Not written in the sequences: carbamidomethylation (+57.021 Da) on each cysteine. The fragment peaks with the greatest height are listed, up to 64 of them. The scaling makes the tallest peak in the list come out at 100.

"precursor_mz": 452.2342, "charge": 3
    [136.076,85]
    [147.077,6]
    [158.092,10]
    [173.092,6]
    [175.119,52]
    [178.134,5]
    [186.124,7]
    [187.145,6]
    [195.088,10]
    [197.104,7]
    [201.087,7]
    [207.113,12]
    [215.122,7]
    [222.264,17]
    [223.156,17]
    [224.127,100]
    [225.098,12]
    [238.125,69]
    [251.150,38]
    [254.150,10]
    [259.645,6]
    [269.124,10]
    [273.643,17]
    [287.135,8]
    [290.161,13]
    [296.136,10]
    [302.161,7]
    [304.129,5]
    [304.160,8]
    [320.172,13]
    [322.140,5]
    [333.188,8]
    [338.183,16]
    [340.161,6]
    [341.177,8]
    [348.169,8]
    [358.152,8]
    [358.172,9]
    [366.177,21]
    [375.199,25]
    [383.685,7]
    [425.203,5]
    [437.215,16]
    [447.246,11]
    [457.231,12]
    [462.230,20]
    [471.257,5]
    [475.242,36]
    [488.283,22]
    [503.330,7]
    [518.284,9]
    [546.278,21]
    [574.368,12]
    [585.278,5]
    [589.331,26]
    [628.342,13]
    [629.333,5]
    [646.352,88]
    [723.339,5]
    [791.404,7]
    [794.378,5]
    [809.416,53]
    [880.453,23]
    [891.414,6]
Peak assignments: 175.119 = y1 +R, 304.160 = y2 +E, 375.199 = y3 +A, 488.283 = y4 +L, 589.331 = y5 +T, 646.352 = y6 +G, 809.416 = y7 +Y, 880.453 = y8 +A, 251.150 = b2 +HL, 338.183 = b3 +S, 475.242 = b4 +H, 238.125 = b4^2+, 546.278 = b5 +A, 273.643 = b5^2+, 383.685 = b7^2+ +YG, 158.092 = y1-17, 287.135 = y2-17, 358.172 = y3-17, 471.257 = y4-17, 628.342 = y6-18, 791.404 = y7-18, 320.172 = b3-18, 457.231 = b4-18, 425.203 = b8-18^2+, 223.156 = a2, 447.246 = a4, 518.284 = a5, 173.092 = internal AE-28, 197.104 = internal SH-28, 201.087 = internal AE, 225.098 = internal SH, 296.136 = internal SHA, 304.129 = internal YGT-18, 322.140 = internal YGT, 136.076 = Imm-Y
Peptide call: HLSHAYGTLAER
P(correct): 99%
Theoretical neutral mass: 1353.6789 Da
Intensity explained: 68%
Cleavages seen: 10 of 11
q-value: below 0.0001
Source protein: Glycerol-3-phosphate dehydrogenase (KK1_029330, A0A151S2C5)
Protein's organism: Cajanus cajan

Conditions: Sample organism: Cajanus cajan. The sample: material: leaf. Proteolysis: trypsin. Run on Q Exactive HF.